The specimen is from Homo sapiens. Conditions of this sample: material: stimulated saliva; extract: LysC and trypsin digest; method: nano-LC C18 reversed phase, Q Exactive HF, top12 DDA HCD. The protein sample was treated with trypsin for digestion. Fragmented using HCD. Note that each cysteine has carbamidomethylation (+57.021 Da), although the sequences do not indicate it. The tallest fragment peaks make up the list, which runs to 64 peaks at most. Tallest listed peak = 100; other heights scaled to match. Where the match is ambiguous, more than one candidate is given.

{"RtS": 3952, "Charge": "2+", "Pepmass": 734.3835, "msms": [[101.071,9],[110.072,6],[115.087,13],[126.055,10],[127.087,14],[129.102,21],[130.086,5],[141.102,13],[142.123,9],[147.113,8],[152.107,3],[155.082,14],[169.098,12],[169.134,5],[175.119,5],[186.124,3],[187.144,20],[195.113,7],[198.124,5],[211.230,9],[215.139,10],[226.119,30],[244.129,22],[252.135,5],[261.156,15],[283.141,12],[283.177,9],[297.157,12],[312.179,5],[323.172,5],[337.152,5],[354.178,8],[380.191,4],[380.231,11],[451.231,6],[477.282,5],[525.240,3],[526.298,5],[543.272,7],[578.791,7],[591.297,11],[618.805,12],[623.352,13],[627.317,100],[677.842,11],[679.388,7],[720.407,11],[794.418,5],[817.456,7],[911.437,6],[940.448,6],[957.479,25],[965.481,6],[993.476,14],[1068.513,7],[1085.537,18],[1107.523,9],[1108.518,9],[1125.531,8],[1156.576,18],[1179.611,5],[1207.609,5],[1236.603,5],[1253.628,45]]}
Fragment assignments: 101.071 = imm. Q; 129.102 = y1-H2O; 130.086 = y1-NH3; 141.102 = int(PA-CO); 147.113 = y1; 169.098 = int(PA); 187.144 = a2; 215.139 = b2; 244.129 = y2-NH3; 261.156 = y2; 297.157 = int(PAQ); 543.272 = y8 2+; 578.791 = y9 2+; 618.805 = y10-NH3 2+; 627.317 = y10 2+; 677.842 = y11 2+; 679.388 = y5; 794.418 = y6; 940.448 = y7-NH3; 957.479 = y7; 1068.513 = y8-NH3; 1085.537 = y8; 1156.576 = y9; 1179.611 = a10; 1207.609 = b10; 1236.603 = y10-NH3; 1253.628 = y10
Possible peptides:
- LTPAQYDRYVNK (confidence 99%)
PTMs: none
Molecular formula: C66H102N18O20
From protein: Periplakin (PPL, O60437)
Location: 1730-1741
Organism: Homo sapiens
Residues the ladder does not order: R8-V10